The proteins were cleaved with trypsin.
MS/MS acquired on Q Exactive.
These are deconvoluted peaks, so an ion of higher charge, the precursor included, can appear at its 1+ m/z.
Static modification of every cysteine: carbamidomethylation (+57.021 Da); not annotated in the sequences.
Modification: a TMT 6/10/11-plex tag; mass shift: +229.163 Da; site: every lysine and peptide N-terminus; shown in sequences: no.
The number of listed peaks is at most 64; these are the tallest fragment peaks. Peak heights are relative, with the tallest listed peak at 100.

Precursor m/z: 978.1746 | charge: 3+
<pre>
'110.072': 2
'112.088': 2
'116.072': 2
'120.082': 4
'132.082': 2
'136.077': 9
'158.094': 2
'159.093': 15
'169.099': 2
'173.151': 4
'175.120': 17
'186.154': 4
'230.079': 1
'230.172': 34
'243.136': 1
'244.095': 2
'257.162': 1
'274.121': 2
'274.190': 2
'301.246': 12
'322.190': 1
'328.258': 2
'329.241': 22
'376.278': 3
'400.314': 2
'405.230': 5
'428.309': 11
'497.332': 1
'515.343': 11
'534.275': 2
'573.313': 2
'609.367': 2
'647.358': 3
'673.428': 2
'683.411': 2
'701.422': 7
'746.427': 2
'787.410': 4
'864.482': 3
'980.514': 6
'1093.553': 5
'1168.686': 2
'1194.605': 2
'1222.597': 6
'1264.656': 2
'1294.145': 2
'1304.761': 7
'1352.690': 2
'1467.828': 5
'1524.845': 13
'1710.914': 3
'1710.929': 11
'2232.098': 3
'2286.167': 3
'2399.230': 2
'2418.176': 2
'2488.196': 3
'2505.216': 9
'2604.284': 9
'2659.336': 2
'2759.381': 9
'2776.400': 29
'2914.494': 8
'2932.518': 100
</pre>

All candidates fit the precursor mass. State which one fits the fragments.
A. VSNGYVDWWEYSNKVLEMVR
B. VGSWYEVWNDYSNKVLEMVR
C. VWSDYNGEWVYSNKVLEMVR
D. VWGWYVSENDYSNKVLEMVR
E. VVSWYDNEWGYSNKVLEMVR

Best fit: E

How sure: 0.99
Peak identities:
parent: 2932.518
tag ion: 230.172
b1: 329.241
y1: 175.120
imm. W: 159.093
y11: 1524.845
a1: 301.246
b2: 428.309
b3: 515.343
imm. Y: 136.077
y18: 2505.216
y19: 2604.284
b4: 701.422
y9: 1304.761
b8: 1222.597
y3: 405.230
y10: 1467.828
b7: 1093.553
y12: 1710.914
y16: 2232.098
y5: 647.358
b15: 2286.167
b5: 864.482
y18-NH3: 2488.196
y8²⁺: 609.367
a8: 1194.605
y4: 534.275
a2: 400.314
y17: 2418.176
y6: 746.427
b18: 2659.336
b16: 2399.230
b17²⁺: 1264.656
imm. R-NH3: 112.088
b4-H2O: 683.411
y1-NH3: 158.094
int SW: 274.121
a4: 673.428
int NE: 244.095
y2: 274.190
y19-NH3²⁺: 1294.145
y2-NH3: 257.162
int DN: 230.079
b3-H2O: 497.332
int LE: 243.136